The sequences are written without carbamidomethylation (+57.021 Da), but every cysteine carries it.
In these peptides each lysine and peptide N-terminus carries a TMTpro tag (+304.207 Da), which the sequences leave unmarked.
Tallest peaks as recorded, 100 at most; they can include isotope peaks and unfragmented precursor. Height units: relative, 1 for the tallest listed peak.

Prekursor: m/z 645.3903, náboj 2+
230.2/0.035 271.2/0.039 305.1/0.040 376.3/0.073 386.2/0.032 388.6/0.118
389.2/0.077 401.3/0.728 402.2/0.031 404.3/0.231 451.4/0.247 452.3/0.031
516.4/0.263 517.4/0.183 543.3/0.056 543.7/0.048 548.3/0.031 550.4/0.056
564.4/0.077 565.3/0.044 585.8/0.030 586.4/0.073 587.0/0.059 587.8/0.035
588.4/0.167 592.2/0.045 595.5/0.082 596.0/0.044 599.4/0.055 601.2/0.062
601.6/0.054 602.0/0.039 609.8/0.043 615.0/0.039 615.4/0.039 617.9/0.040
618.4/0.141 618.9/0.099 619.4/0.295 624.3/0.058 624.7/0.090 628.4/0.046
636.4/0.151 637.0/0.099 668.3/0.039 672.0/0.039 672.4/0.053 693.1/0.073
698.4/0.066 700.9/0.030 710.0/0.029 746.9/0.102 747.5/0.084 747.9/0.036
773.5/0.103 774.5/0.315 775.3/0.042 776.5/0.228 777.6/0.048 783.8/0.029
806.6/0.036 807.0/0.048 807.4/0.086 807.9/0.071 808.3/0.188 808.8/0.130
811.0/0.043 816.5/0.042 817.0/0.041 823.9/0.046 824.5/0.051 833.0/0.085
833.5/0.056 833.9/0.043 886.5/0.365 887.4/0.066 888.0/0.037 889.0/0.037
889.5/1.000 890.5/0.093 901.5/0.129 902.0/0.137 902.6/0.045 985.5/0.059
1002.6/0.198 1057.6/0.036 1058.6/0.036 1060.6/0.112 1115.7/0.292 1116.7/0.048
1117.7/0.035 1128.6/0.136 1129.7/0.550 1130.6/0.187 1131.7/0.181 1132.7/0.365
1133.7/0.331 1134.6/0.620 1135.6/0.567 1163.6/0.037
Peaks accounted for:
401.3: y3 +LLR
516.4: y4 +D
773.5: y6 +QE
886.5: y7 +L
404.3: b1 +V
517.4: b2 +L
774.5: b4 +QE
889.5: b5 +D
1002.6: b6 +L
1115.7: b7 +L
271.2: y2-NH3
985.5: b6-NH3
376.3: a1
636.4: parent-H2O++
402.2: y3 isotope
887.4: y7 isotope
890.5: b5 isotope
1116.7: b7 isotope
Candidate: VLQEDLLR
Assignment confidence: secure
Other possibilities: nothing close
Molecular formula: C51[13C]7H101N13[15N]2O17; Monoisotopic mass: 1288.7675 Da; Precursor mass error: -1.2 ppm; Intensity explained: 34%; Bonds covered: 6 of 7; Observed mass: 1288.766 Da; Order not fixed by the main ion series: Q3-E4

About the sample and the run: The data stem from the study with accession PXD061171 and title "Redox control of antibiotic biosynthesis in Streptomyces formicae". The sample originates from Streptomyces formicae. Sample details: material: whole-cell biomass; medium: SFM agar; time: 5 days growth. Cleavage enzyme: trypsin. Instrument: Orbitrap Eclipse, CID. MS2 resolution: low (0.5 m/z tolerance).